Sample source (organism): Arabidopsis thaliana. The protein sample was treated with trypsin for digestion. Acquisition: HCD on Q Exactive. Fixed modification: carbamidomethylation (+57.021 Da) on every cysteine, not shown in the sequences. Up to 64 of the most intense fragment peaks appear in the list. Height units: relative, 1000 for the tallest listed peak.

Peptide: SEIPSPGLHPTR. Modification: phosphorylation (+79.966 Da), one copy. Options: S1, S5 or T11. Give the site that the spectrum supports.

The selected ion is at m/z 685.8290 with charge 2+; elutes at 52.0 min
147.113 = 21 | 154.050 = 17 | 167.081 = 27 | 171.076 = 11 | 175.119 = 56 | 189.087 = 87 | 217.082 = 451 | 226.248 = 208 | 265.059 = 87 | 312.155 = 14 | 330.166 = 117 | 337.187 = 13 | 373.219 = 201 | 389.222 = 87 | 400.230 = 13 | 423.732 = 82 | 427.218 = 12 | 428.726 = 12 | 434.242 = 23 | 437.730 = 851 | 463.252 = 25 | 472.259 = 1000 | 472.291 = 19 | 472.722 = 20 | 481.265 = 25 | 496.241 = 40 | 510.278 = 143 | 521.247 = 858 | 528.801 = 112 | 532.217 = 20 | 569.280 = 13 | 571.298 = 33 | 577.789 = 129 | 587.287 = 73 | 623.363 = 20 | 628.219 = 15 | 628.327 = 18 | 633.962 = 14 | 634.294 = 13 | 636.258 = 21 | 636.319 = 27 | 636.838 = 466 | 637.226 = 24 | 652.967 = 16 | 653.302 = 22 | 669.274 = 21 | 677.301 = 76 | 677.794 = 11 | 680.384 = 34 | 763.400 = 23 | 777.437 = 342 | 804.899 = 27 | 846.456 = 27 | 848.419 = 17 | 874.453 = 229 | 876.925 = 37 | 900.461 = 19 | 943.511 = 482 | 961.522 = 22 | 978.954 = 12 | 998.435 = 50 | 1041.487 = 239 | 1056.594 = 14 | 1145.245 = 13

The residue carrying it is S5: SEIPS[+79.9663]PGLHPTR. Take b2 at 217.082, y9²⁺ at 521.247 and y9 at 1041.487: this evidence fits S5 and not S1. Compatible with y3 at 373.219, y4 at 510.278 and y7 at 777.437: S5. Not compatible: T11.

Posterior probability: 99%
Peak identities: 175.119 -> y1, 189.087 -> a2, 217.082 -> b2, 265.059 -> int(PS[+79.9663]), 312.155 -> b3-H2O, 330.166 -> b3, 373.219 -> y3, 389.222 -> y7²⁺, 423.732 -> y8-H3PO4²⁺, 427.218 -> b4, 472.259 -> y9-H3PO4²⁺, 472.722 -> y8²⁺, 496.241 -> b5-H3PO4, 510.278 -> y4, 521.247 -> y9²⁺, 528.801 -> y10-H3PO4²⁺, 532.217 -> int(PS[+79.9663]PGL), 569.280 -> y10-NH3²⁺, 577.789 -> y10²⁺, 623.363 -> y5, 636.838 -> prec-H3PO4²⁺, 669.274 -> int(PS[+79.9663]PGLH), 680.384 -> y6, 763.400 -> b8-H3PO4, 777.437 -> y7, 846.456 -> y8-H3PO4, 900.461 -> b9-H3PO4, 943.511 -> y9-H3PO4, 998.435 -> b9, 1041.487 -> y9, 1056.594 -> y10-H3PO4